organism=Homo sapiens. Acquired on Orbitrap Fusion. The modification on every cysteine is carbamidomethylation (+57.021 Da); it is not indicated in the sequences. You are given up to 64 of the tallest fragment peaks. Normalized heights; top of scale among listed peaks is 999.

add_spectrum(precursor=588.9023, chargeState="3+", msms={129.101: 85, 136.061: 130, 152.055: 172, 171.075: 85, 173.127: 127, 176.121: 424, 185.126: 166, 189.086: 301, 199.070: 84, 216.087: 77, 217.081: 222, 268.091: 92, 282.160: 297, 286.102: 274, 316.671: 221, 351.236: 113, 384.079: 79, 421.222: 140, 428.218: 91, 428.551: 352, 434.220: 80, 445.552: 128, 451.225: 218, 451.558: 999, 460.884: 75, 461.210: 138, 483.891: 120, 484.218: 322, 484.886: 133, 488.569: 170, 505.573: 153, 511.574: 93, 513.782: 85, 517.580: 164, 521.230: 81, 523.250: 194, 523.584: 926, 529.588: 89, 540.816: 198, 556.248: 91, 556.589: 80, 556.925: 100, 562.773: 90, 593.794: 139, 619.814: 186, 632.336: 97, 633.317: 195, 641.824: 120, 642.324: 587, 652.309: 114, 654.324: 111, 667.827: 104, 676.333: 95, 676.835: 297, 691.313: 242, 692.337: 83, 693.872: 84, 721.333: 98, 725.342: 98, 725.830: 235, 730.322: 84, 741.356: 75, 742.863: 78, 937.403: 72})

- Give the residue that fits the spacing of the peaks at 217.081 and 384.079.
  Measured gap 166.998 versus residue mass 166.998: a match to serine (S) with phosphorylation.

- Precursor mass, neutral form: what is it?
  First m/z − 1.00728, then × 3: 1763.685 Da.

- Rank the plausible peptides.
  SES[Phospho]PCLR[Label:13C(6)15N(4)]DS[Phospho]PDR[Label:13C(6)15N(4)]R[Label:13C(6)15N(4)] - high, 98%

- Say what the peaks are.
  642.324	y(10)-H3PO4²⁺
176.121	y(2)²⁺
189.086	a(2)
282.160	y(4)²⁺
286.102	b(3)-H3PO4
691.313	y(10)²⁺
725.830	y(11)-H3PO4²⁺
217.081	b(2)
316.671	y(5)-H3PO4²⁺
185.126	y(1)
593.794	y(9)-H3PO4²⁺
461.210	y(10)³⁺
652.309	internal PCLR[Label:13C(6)15N(4)]D
351.236	y(2)
556.925	precursor-H3PO4³⁺ iso2
632.336	y(5)-H3PO4
556.248	precursor-H3PO4³⁺
562.773	y(8)²⁺
513.782	y(8)-H3PO4²⁺
199.070	b(2)-H2O
730.322	y(5)
556.589	precursor-H3PO4³⁺ iso1
384.079	b(3)
937.403	b(8)-H3PO4